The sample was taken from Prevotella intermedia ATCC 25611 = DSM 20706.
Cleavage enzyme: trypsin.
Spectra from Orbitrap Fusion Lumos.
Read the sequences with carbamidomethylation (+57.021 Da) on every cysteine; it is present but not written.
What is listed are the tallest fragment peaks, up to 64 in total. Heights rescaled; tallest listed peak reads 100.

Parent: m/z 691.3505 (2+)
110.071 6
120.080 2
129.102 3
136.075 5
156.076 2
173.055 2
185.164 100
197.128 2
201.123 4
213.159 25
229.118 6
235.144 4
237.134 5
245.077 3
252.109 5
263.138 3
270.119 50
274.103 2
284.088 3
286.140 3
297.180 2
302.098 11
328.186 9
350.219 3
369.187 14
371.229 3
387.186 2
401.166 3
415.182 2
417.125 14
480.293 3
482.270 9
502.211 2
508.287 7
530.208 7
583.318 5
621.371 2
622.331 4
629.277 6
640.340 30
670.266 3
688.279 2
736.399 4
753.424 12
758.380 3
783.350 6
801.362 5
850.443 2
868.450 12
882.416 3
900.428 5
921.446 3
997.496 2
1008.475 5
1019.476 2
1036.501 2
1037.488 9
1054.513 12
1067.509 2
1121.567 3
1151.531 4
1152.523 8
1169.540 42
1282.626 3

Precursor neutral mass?
Evaluating 2 × (m/z − 1.00728) gives 1380.686 Da.

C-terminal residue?
Asparagine, symbol N.

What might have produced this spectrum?
- VIDGEDIGTLVHN (99%)

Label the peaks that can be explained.
  110.071 imm. H
  173.055 int DG
  185.164 a2
  201.123 int ID-CO
  213.159 b2
  229.118 int ID
  237.134 int VH
  245.077 int ED
  252.109 y2-H2O
  270.119 y2
  284.088 int DGE-H2O
  286.140 int IDG
  302.098 int DGE
  328.186 b3
  350.219 int LVH
  369.187 y3
  371.229 int GTLV
  387.186 int DIGT
  415.182 int IDGE
  417.125 int DGED
  482.270 y4
  583.318 y5
  622.331 y6-H2O
  629.277 b6
  640.340 y6
  736.399 y7-NH3
  753.424 y7
  850.443 y8-H2O
  868.450 y8
  882.416 b9-H2O
  900.428 b9
  997.496 y9
  1036.501 y10-H2O
  1037.488 y10-NH3
  1054.513 y10
  1151.531 y11-H2O
  1152.523 y11-NH3
  1169.540 y11
  1282.626 y12